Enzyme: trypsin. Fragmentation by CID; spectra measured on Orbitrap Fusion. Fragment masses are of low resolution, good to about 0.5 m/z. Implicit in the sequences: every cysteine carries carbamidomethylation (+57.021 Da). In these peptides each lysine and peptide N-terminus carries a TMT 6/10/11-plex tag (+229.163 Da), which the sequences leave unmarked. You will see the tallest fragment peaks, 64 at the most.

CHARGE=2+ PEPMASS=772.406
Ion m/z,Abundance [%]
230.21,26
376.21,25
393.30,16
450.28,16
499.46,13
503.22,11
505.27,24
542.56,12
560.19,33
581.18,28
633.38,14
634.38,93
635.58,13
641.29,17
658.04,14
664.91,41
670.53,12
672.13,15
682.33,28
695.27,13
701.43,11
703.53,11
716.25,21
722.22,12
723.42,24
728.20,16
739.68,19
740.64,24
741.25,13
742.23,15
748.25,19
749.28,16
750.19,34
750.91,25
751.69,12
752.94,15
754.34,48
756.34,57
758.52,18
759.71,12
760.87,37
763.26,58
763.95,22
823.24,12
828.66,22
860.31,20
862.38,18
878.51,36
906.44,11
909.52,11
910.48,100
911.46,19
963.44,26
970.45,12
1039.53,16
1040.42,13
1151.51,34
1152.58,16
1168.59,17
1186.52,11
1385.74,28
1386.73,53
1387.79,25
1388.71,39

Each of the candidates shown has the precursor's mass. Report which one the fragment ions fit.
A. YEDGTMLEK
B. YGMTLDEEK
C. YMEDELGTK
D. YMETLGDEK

Answer: B, YGMTLDEEK. How many b and y ions match? 7 for A, 14 for B, 4 for C and 7 for D.

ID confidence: near certain, 99%
Annotated peaks: 910.48 is b6 | 634.38 is y3 | 763.26 is parent-H2O^2+ | 1151.51 is y8 | 682.33 is b4 | 581.18 is b3 | 963.44 is y6 | 376.21 is y1 | 505.27 is y2 | 911.46 is b6 isotope | 862.38 is y5 | 1168.59 is b8 | 1039.53 is b7 | 450.28 is b2 | 1152.58 is y8 isotope | 393.30 is b1 | 1040.42 is b7 isotope